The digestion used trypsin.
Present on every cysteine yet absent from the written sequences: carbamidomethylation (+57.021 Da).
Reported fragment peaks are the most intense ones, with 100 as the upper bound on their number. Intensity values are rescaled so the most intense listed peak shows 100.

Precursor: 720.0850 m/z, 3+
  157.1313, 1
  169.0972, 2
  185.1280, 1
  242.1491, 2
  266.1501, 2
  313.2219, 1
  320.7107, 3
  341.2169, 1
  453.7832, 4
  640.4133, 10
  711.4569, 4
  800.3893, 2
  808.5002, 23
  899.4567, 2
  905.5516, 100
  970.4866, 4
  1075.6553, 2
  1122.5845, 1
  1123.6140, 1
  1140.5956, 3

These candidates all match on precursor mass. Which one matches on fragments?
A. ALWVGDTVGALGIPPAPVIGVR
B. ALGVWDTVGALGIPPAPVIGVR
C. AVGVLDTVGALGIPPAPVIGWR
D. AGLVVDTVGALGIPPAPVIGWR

B

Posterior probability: 0.98
Fragment ions: 640.4133 = y6, 320.7107 = y6^2, 711.4569 = y7, 808.5002 = y8, 905.5516 = y9, 1075.6553 = y11, 185.1280 = b2, 242.1491 = b3, 341.2169 = b4, 899.4567 = b9, 970.4866 = b10, 1140.5956 = b12, 1122.5845 = b12-H2O, 157.1313 = a2, 313.2219 = a4, 169.0972 = int. PA, 266.1501 = int. PPA